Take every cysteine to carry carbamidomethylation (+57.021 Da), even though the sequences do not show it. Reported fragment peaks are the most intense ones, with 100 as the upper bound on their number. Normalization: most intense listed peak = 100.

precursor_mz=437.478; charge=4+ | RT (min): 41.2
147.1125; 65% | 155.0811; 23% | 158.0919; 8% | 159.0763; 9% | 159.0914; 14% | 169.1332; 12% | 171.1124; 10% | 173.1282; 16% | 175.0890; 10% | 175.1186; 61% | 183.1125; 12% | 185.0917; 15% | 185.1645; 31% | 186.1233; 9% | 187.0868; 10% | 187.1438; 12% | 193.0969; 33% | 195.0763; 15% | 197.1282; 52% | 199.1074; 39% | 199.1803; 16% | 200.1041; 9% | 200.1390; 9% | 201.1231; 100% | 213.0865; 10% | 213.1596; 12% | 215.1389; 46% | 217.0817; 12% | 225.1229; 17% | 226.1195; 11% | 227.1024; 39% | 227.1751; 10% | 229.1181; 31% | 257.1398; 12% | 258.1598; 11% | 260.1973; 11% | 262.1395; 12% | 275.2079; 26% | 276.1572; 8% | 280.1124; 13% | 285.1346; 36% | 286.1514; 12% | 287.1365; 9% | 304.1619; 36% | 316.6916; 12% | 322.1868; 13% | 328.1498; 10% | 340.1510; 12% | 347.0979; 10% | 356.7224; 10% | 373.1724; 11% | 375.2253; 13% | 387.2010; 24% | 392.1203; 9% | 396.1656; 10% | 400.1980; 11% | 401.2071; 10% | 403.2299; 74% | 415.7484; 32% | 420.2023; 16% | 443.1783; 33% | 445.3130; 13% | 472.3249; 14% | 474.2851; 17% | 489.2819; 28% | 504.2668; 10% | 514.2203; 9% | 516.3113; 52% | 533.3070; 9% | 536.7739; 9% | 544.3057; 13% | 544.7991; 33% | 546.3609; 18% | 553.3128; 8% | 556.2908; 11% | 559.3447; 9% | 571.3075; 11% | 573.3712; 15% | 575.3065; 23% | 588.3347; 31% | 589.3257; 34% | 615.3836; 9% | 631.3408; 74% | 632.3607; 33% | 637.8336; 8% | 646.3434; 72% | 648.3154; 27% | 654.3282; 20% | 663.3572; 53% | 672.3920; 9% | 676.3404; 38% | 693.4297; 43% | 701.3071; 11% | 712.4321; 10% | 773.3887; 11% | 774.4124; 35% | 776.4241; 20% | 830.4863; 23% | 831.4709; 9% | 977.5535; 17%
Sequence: AGPETDAQFHFTGIKK
Assignment confidence: very high
Modified residues: none
Intensity explained: 19%
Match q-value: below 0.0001
Precursor neutral mass: 1745.883 Da
Peak annotations: 147.1125 = y(1) | 275.2079 = y(2) | 445.3130 = y(4) | 546.3609 = y(5) | 693.4297 = y(6) | 830.4863 = y(7) | 415.7484 = y(7)^2+ | 977.5535 = y(8) | 489.2819 = y(8)^2+ | 553.3128 = y(9)^2+ | 646.3434 = y(11)^2+ | 226.1195 = b(3) | 544.3057 = y(9)-H2O^2+ | 544.7991 = y(9)-NH3^2+ | 637.8336 = y(11)-NH3^2+

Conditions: The sample originates from Zalophus californianus. Experimental condition: material: cerebrospinal fluid; setting: stranded animals in rehabilitation, collected post-mortem. Proteins were subjected to digestion with trypsin. Recorded on Orbitrap Fusion Lumos.